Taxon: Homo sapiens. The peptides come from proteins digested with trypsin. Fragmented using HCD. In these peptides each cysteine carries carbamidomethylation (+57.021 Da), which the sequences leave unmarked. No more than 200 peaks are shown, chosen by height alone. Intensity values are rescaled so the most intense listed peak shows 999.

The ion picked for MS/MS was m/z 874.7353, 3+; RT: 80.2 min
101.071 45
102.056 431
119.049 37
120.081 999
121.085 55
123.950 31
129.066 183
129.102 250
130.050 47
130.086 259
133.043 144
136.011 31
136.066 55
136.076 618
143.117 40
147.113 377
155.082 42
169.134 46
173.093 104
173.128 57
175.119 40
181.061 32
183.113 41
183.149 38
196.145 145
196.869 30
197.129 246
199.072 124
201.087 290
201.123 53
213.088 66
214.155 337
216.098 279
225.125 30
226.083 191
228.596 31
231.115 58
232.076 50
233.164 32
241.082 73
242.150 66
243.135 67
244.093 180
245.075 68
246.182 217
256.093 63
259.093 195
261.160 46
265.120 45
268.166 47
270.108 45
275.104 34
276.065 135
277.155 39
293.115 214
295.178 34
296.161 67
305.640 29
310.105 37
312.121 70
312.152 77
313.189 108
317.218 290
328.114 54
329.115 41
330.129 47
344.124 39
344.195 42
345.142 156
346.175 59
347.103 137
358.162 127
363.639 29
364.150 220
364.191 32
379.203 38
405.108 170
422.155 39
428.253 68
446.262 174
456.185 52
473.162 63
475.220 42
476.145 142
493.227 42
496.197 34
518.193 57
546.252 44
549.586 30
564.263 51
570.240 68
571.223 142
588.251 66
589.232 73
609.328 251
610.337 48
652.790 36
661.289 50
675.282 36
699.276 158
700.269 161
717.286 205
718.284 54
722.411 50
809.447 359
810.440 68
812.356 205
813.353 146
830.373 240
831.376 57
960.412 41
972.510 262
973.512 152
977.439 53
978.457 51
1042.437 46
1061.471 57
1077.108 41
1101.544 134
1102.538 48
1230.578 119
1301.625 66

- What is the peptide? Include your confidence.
  1) QIACDELFTNEAEEYSLYEAVK (secure, 99%)

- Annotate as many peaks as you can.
  y(1) +K 147.113
y(2) +V 246.182
y(3) +A 317.218
y(4) +E 446.262
y(5) +Y 609.328
y(6) +L 722.411
y(7) +S 809.447
y(8) +Y 972.510
y(9) +E 1101.544
y(10) +E 1230.578
y(11) +A 1301.625
b(2) +QI 242.150
b(3) +A 313.189
b(5) +CD 588.251
b(6) +E 717.286
b(7) +L 830.373
b(8) +F 977.439
y(1)-H2O 129.102
y(1)-NH3 130.086
y(4)-H2O 428.253
b(2)-NH3 225.125
b(3)-H2O 295.178
b(3)-NH3 296.161
b(4)-NH3 456.185
b(5)-H2O 570.240
b(5)-NH3 571.223
b(6)-H2O 699.276
b(6)-NH3 700.269
b(7)-H2O 812.356
b(8)-NH3 960.412
b(9)-NH3 1061.471
a(1) 101.071
a(2) 214.155
int EA-CO 173.093
int SL-CO 173.128
int SL-H2O 183.113
int EA 201.087
int SL 201.123
int TN 216.098
int NE-H2O 226.083
int AC 232.076
int LF-CO 233.164
int EE-H2O 241.082
int EL 243.135
int NE 244.093
int DE 245.075
int EE 259.093
int LF 261.160
int EY-CO 265.120
int EY-H2O 275.104
int CD 276.065
int LY 277.155
int EY 293.115
int EAE-H2O 312.121
int EAE 330.129
int TNE 345.142
int ACD 347.103
int DEL 358.162
int YEA 364.150
int CDE 405.108
int EEY 422.155
int ACDE 476.145
int EYSL 493.227
int CDEL 518.193
imm E 102.056
imm F 120.081
imm C(cam) 133.043
imm Y 136.076
imm F 13C 121.085
y(5) 13C 610.337
b(6) 13C 718.284
b(7)-H2O 13C 813.353
b(7) 13C 831.376
y(8) 13C 973.512
y(9) 13C 1102.538

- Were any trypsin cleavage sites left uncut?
  None.